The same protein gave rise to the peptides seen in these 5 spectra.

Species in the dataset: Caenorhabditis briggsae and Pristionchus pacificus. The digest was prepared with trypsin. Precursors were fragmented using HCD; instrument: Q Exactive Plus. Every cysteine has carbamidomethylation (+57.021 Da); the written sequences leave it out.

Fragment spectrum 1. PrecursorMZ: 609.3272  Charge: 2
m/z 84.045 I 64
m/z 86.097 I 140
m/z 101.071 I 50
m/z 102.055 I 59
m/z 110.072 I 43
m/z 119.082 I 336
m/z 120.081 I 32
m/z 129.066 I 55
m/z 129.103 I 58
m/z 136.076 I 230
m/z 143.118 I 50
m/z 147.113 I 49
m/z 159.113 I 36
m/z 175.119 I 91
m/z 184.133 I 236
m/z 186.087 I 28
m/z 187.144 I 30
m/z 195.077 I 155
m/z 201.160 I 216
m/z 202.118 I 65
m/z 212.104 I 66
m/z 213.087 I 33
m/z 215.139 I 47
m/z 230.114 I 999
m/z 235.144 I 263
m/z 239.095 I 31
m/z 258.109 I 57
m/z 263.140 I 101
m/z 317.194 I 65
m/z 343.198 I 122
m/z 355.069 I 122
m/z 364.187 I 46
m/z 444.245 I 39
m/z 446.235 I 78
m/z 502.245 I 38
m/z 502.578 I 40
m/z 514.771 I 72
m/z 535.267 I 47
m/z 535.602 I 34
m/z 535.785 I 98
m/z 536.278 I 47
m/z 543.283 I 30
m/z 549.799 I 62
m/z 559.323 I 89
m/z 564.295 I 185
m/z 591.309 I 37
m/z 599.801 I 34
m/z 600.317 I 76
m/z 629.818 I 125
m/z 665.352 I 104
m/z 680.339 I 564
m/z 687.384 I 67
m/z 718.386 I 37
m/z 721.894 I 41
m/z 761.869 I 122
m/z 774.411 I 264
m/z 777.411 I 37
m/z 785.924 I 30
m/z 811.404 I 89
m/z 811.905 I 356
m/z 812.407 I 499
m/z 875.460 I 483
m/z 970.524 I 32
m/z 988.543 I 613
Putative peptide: TQLTSQLEAAR, 99%
Peak annotations:
* 84.045 = imm. E-H2O
* 86.097 = imm. L/I
* 101.071 = imm. Q
* 102.055 = imm. E
* 175.119 = y1
* 187.144 = internal LT-CO
* 202.118 = a2
* 212.104 = b2-H2O
* 213.087 = b2-NH3
* 215.139 = internal LT
* 230.114 = b2
* 317.194 = y3
* 343.198 = b3
* 444.245 = b4
* 446.235 = y4
* 549.799 = y10-H2O^2+
* 559.323 = y5
* 600.317 = parent-H2O^2+
* 687.384 = y6
* 774.411 = y7
* 875.460 = y8
* 970.524 = y9-H2O
* 988.543 = y9

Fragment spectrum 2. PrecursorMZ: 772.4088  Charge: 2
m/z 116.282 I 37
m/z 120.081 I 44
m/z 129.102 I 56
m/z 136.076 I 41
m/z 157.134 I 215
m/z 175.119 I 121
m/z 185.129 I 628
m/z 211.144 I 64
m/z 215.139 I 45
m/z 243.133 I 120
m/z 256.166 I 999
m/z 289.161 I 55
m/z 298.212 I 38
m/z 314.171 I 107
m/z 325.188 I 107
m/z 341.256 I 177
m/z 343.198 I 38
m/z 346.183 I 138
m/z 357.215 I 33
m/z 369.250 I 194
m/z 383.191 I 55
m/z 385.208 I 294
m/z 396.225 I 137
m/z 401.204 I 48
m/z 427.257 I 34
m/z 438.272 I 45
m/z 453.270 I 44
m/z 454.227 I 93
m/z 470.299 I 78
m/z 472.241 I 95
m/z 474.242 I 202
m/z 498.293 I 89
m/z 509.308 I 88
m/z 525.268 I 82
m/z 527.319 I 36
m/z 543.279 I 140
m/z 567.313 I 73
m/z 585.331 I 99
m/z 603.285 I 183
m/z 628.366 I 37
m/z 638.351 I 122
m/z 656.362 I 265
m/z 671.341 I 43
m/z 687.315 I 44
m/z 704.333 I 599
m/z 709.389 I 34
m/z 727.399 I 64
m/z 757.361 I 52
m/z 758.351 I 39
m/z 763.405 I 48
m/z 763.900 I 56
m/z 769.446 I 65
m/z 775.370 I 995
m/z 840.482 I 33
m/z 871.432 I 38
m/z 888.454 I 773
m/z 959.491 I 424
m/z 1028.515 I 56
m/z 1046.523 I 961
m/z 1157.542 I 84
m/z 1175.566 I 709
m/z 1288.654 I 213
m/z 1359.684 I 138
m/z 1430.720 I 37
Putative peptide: IAALESALATEQGNR, 99%
Peak annotations:
* 157.134 = a2
* 175.119 = y1
* 185.129 = b2
* 215.139 = internal LE-CO
* 243.133 = internal LE
* 256.166 = b3
* 289.161 = y2
* 314.171 = internal ALE
* 341.256 = a4
* 343.198 = internal SALA
* 346.183 = y3
* 357.215 = internal ALAT
* 369.250 = b4
* 385.208 = internal AALE
* 401.204 = internal ALES
* 470.299 = a5
* 474.242 = y4
* 498.293 = b5
* 567.313 = b6-H2O
* 585.331 = b6
* 603.285 = y5
* 628.366 = a7
* 638.351 = b7-H2O
* 656.362 = b7
* 671.341 = y13-H2O^2+
* 704.333 = y6
* 757.361 = y7-H2O
* 758.351 = y7-NH3
* 763.405 = parent-H2O^2+
* 763.900 = parent-NH3^2+
* 769.446 = b8
* 775.370 = y7
* 840.482 = b9
* 871.432 = y8-NH3
* 888.454 = y8
* 959.491 = y9
* 1028.515 = y10-H2O
* 1046.523 = y10
* 1175.566 = y11
* 1288.654 = y12
* 1359.684 = y13
* 1430.720 = y14

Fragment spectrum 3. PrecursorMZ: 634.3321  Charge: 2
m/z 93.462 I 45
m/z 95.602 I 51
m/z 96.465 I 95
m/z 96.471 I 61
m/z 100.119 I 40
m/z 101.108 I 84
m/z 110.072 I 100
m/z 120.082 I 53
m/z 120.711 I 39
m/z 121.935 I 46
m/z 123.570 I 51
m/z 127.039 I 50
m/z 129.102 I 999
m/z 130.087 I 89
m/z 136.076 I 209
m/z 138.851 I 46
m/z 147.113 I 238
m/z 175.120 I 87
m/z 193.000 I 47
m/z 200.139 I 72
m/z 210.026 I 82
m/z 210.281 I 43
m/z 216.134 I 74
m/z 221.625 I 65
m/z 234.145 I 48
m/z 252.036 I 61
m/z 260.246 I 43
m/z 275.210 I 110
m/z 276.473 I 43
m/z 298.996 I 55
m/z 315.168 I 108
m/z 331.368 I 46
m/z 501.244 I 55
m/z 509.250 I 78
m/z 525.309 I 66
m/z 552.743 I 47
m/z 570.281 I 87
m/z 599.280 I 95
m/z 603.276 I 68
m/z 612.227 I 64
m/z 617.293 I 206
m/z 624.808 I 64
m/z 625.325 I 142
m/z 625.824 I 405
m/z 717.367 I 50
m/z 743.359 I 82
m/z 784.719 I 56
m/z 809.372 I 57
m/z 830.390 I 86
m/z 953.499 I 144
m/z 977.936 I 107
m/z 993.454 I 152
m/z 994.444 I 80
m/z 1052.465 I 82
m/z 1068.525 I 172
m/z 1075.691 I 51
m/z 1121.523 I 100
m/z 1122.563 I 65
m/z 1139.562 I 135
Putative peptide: KADGEIESYKK, 99%
Peak annotations:
* 101.108 = a1
* 129.102 = y1-H2O
* 130.087 = y1-NH3
* 136.076 = imm. Y
* 147.113 = y1
* 200.139 = b2
* 275.210 = y2
* 315.168 = b3
* 525.309 = y4
* 570.281 = y10^2+
* 625.325 = parent-H2O^2+
* 625.824 = parent-NH3^2+
* 743.359 = b7
* 830.390 = b8
* 953.499 = y8
* 993.454 = b9
* 1068.525 = y9
* 1139.562 = y10

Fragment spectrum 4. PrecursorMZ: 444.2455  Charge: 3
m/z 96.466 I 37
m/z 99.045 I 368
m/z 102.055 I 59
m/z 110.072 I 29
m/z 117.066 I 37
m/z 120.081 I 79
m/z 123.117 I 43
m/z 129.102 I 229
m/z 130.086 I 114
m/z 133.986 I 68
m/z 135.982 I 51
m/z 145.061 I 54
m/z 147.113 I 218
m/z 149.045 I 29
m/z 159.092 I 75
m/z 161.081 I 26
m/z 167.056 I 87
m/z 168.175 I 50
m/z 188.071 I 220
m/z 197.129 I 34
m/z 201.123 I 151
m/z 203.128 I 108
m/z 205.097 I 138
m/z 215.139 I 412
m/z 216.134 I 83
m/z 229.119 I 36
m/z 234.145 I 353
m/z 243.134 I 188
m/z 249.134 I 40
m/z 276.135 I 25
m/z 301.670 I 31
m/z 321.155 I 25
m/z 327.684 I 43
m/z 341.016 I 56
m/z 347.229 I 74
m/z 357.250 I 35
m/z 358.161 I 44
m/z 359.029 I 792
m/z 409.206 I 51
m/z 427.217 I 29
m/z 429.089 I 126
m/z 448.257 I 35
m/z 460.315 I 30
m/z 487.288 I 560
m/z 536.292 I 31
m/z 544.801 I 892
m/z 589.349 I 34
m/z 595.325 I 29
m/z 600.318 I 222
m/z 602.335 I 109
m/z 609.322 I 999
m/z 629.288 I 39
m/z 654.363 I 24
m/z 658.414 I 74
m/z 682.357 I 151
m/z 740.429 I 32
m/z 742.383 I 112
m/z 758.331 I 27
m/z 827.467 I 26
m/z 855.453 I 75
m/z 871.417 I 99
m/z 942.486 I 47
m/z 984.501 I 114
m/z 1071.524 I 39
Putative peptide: LEDLRDEILSK, 99%
Peak annotations:
* 102.055 = imm. E
* 129.102 = y1-H2O
* 130.086 = y1-NH3
* 147.113 = y1
* 201.123 = internal LS
* 215.139 = a2
* 216.134 = y2-H2O
* 229.119 = internal DL
* 234.145 = y2
* 243.134 = b2
* 347.229 = y3
* 358.161 = b3
* 460.315 = y4
* 487.288 = y8^2+
* 536.292 = y9-NH3^2+
* 544.801 = y9^2+
* 600.318 = y10-H2O^2+
* 609.322 = y10^2+
* 871.417 = b7
* 984.501 = b8

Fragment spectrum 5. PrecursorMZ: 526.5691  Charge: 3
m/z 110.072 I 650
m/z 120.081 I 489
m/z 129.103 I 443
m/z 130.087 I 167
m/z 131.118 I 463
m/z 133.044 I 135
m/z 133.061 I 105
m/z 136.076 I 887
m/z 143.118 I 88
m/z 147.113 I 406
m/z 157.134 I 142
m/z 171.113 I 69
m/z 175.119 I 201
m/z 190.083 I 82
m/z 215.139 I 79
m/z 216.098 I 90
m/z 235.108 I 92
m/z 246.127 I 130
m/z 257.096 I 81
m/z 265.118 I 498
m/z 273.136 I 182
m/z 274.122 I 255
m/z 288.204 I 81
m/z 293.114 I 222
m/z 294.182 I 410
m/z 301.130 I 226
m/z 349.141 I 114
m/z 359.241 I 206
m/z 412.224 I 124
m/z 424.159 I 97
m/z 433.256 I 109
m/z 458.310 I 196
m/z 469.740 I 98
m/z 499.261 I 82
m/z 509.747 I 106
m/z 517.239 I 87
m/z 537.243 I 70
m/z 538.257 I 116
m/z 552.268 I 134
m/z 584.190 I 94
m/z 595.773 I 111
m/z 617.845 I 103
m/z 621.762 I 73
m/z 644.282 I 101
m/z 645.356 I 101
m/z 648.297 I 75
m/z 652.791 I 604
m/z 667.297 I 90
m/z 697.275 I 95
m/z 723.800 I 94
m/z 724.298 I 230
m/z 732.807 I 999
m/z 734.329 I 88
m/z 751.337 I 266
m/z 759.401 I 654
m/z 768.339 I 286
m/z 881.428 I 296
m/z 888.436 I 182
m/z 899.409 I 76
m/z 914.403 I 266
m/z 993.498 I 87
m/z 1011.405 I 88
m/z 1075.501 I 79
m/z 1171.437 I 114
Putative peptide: LCNDGHLTDEEFK, 99%
Peak annotations:
* 110.072 = imm. H
* 120.081 = imm. F
* 129.103 = y1-H2O
* 130.087 = y1-NH3
* 133.044 = imm. C(cam)
* 147.113 = y1
* 215.139 = internal LT
* 246.127 = a2
* 274.122 = b2
* 294.182 = y2
* 349.141 = b6^2+
* 424.159 = internal NDGH
* 509.747 = y8^2+
* 538.257 = y9^2+
* 552.268 = y4
* 595.773 = y10^2+
* 644.282 = y11-NH3^2+
* 652.791 = y11^2+
* 667.297 = y5
* 697.275 = b6
* 723.800 = y12-H2O^2+
* 724.298 = y12-NH3^2+
* 732.807 = y12^2+
* 768.339 = y6
* 881.428 = y7
* 1075.501 = y9

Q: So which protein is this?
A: Myosin-3 (WBGene00094650, A0A2A6C1A8, Pristionchus pacificus).